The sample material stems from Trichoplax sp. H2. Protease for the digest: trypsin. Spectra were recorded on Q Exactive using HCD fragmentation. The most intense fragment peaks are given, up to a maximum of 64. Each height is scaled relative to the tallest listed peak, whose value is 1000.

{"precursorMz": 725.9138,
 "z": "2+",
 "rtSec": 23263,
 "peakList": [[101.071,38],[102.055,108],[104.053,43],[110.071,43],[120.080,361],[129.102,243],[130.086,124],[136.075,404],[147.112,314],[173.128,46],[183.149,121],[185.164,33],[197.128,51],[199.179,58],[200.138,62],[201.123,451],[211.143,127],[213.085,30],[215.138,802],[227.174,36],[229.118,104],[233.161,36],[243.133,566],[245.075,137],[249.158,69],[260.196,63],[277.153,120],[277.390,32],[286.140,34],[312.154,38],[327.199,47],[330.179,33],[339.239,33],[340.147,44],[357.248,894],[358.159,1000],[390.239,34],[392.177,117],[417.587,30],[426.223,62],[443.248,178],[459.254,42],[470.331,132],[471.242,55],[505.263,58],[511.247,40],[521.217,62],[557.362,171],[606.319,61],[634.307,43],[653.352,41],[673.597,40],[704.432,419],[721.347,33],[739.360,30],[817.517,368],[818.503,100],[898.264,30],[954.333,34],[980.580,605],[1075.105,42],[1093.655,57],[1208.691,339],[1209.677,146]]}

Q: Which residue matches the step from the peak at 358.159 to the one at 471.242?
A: The gap amounts to 113.083; the matching residue is leucine or isoleucine (L/I) at residue mass 113.084.

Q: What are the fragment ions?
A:
  358.159 b3
  357.248 y3
  215.138 a2
  980.580 y8
  243.133 b2
  201.123 int SL
  704.432 y6
  136.075 imm. Y
  817.517 y7
  120.080 imm. F
  1208.691 y10
  147.112 y1
  129.102 y1-H2O
  443.248 a4
  557.362 y5
  245.075 int ED
  470.331 y4
  211.143 int LP
  130.086 y1-NH3
  183.149 int LP-CO
  277.153 int IY
  392.177 int DIY
  102.055 imm. E
  229.118 int DI
  249.158 int IY-CO
  260.196 y2
  505.263 int DIYL
  1093.655 y9
  471.242 b4
  173.128 int SL-CO
  340.147 b3-H2O
  634.307 b5
  390.239 int IYL
  339.239 y3-H2O

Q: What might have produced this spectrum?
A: LEDIYLFSLPIK
Certainty: confident

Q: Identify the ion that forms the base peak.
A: m/z 358.159 is identified as b3, representing the first 3 residues (LED), charge 1+.